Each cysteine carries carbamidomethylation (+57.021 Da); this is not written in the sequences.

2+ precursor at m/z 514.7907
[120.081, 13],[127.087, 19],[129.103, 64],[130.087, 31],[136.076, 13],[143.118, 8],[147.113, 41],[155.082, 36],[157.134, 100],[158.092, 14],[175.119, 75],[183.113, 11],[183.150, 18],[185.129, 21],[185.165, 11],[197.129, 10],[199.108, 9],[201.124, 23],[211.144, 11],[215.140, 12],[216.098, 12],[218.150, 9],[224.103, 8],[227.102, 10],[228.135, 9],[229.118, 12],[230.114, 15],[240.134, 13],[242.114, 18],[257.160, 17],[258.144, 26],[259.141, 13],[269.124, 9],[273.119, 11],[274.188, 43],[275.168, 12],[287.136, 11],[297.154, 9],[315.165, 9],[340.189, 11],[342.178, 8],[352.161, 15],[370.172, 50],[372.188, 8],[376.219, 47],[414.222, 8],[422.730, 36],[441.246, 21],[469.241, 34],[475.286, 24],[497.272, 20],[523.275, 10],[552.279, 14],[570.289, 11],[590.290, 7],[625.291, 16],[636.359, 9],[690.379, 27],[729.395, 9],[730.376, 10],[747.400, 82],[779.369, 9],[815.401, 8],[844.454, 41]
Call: AIPGSQVTQK (confidence 99%)
Mods: none; Chemical formula: C44H77N13O15; Theoretical neutral mass: 1027.5662 Da; Error: +0.6 ppm; Explained intensity: 56%; Cleavages seen: 7 of 9; Protein: UDP-N-acetyl-D-mannosamine dehydrogenase (rffD, B4F1W0); Position in protein: 401-410; Species: Proteus mirabilis; Measured neutral mass: 1027.567 Da
Peak assignments: 129.103 (y1-H2O), 130.087 (y1-NH3), 147.113 (y1), 157.134 (a2), 185.129 (b2), 224.103 (internal PGS-H2O), 242.114 (internal PGS), 257.160 (y2-H2O), 258.144 (y2-NH3), 273.119 (internal GSQ), 275.168 (y2), 297.154 (internal SQV-H2O), 315.165 (internal SQV), 370.172 (internal PGSQ), 372.188 (internal GSQV), 376.219 (y3), 422.730 (y8++), 469.241 (internal PGSQV), 475.286 (y4), 570.289 (internal PGSQVT), 690.379 (y6), 729.395 (y7-H2O), 730.376 (y7-NH3), 747.400 (y7), 844.454 (y8)

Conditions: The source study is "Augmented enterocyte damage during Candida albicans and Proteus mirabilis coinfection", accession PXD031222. Organisms in this study: Candida albicans and Proteus mirabilis HI4320. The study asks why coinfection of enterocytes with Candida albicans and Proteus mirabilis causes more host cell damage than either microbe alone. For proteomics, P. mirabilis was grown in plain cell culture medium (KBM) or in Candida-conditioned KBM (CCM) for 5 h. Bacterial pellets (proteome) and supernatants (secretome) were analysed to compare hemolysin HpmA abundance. Experimental condition: strain: HI4320; medium: KBM cell culture medium; treatment: none (unconditioned medium); time: 5 h. The protease here was trypsin. Data acquired on Q Exactive HF.